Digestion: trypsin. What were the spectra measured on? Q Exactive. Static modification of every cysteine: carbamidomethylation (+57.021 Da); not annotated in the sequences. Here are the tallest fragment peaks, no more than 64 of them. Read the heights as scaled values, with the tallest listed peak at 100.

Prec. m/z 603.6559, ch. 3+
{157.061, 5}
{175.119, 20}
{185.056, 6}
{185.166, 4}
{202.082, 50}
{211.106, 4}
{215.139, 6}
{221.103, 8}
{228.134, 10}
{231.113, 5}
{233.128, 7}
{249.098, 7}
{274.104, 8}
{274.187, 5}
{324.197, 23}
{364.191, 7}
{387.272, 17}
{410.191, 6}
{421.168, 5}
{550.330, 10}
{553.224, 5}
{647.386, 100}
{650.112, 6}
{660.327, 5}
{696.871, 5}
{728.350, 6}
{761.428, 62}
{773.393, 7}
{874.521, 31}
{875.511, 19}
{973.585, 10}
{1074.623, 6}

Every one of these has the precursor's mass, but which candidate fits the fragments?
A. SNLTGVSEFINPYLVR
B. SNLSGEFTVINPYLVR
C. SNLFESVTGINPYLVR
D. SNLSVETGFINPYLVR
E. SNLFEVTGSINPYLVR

Choose B, SNLSGEFTVINPYLVR. Ion matches (b and y): 9 for A, 11 for B, 9 for C, 9 for D and 9 for E.

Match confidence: almost certain, 99%
Peak identities:
y1 175.119
b2-NH3 185.056
b2 202.082
internal-NL 228.134
internal-SGE 274.104
y2 274.187
y5++ 324.197
y3 387.272
internal-SGEF 421.168
y4 550.330
y5 647.386
y6 761.428
y7 874.521
y8 973.585
y9 1074.623